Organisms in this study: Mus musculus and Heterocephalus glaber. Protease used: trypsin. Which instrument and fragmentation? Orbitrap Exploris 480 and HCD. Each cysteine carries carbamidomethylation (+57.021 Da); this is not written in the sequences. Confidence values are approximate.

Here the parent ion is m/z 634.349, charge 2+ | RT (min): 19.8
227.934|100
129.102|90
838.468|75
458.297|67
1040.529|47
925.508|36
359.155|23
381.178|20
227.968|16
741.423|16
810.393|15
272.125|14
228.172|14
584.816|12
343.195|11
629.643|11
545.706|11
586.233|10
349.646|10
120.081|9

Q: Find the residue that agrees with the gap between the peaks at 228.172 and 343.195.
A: That is a gap of 115.023, so it matches aspartate (D) (residue mass 115.027).

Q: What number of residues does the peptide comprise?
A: Length: 12 residues.

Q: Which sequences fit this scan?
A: VKDSPPADPTIK
Probability correct: 99%

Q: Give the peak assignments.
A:
| m/z | ion |
|---|---|
| 458.30 | y4 |
| 741.42 | y7 |
| 838.47 | y8 |
| 925.51 | y9 |
| 1040.53 | y10 |
| 584.82 | y11^2 |
| 228.17 | b2 |
| 343.20 | b3 |
| 810.39 | b8 |
| 129.10 | y1-H2O |
| 381.18 | int(PPAD) |

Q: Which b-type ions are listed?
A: b2, b3 and b8.

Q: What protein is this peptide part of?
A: glutathione transferase (GW7_18917, G5B637, Heterocephalus glaber), residues 221 to 232 (not unique: other genes encoding it, 1).